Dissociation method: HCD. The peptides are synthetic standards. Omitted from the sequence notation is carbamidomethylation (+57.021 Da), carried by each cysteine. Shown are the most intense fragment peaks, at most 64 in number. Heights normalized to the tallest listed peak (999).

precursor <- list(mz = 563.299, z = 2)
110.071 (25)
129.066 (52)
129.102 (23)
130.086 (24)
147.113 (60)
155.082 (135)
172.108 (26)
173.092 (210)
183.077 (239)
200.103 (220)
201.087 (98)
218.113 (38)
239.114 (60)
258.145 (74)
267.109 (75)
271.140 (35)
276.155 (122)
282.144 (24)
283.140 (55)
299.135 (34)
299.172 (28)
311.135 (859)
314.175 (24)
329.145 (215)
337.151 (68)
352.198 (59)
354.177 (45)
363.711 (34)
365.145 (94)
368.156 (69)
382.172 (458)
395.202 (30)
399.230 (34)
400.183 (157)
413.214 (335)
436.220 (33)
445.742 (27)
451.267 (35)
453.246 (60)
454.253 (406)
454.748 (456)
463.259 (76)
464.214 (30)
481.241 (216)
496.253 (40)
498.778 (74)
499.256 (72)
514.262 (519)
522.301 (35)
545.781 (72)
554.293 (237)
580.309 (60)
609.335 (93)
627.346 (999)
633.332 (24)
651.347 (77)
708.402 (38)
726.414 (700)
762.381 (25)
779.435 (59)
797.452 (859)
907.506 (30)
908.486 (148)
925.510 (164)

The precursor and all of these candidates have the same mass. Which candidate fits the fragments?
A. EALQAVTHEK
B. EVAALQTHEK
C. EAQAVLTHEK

Candidate C. b and y ion matches: 9 for A, 5 for B and 17 for C.

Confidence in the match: 0.99
Ion assignments: 147.113 [y1 +K], 276.155 [y2 +E], 413.214 [y3 +H], 514.262 [y4 +T], 627.346 [y5 +L], 314.175 [y5^2], 726.414 [y6 +V], 363.711 [y6^2], 797.452 [y7 +A], 399.230 [y7^2], 925.510 [y8 +Q], 463.259 [y8^2], 498.778 [y9^2 +A], 201.087 [b2 +EA], 329.145 [b3 +Q], 400.183 [b4 +A], 499.256 [b5 +V], 129.102 [y1-H2O], 130.086 [y1-NH3], 258.145 [y2-H2O], 395.202 [y3-H2O], 496.253 [y4-H2O], 609.335 [y5-H2O], 708.402 [y6-H2O], 779.435 [y7-H2O], 907.506 [y8-H2O], 908.486 [y8-NH3], 454.253 [y8-H2O^2], 454.748 [y8-NH3^2], 183.077 [b2-H2O], 311.135 [b3-H2O], 382.172 [b4-H2O], 481.241 [b5-H2O], 173.092 [a2], 554.293 [precursor-H2O^2], 172.108 [int(AQ-CO)], 200.103 [int(AQ)], 239.114 [int(TH)], 267.109 [int(HE)], 271.140 [int(AQA)], 299.172 [int(QAV)], 352.198 [int(LTH)], 368.156 [int(THE)], 451.267 [int(VLTH)], 110.071 [imm(H)]